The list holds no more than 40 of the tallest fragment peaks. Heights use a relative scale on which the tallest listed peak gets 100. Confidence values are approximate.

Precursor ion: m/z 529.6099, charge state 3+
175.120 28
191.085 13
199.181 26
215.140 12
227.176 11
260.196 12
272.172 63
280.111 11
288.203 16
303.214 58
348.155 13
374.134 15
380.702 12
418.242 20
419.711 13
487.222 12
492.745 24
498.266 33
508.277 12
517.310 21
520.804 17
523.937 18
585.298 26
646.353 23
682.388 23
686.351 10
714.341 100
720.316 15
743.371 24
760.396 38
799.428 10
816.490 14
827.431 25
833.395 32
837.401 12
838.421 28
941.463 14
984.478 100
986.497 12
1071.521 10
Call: IREGEELNEVDKR
Confidence in the match: 99%
Competing matches: none
Theoretical neutral mass: 1585.8060 Da
Explained intensity: 44%
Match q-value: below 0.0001
From protein: diguanylate cyclase (aq_689, O66912)
Location: 11-23
Observed mass: 1585.808 Da
Peaks accounted for: 175.120 [y1]; 303.214 [y2]; 380.702 [y6++]; 418.242 [y3]; 517.310 [y4]; 523.937 [p-NH3+++]; 585.298 [b5]; 646.353 [y5]; 686.351 [a6]; 714.341 [b6]; 743.371 [y6-NH3]; 760.396 [y6]; 799.428 [a7]; 827.431 [b7]; 941.463 [b8]

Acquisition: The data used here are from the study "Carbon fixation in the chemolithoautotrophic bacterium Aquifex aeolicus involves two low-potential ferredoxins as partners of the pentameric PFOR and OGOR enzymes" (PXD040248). The sample is from Aquifex aeolicus. The sample: strain: VF5; material: cells; medium: SME mineral medium with H2/CO2 and thiosulfate; time: late exponential phase; extract: soluble fraction. The protease used was trypsin. Instrument: Q Exactive, HCD.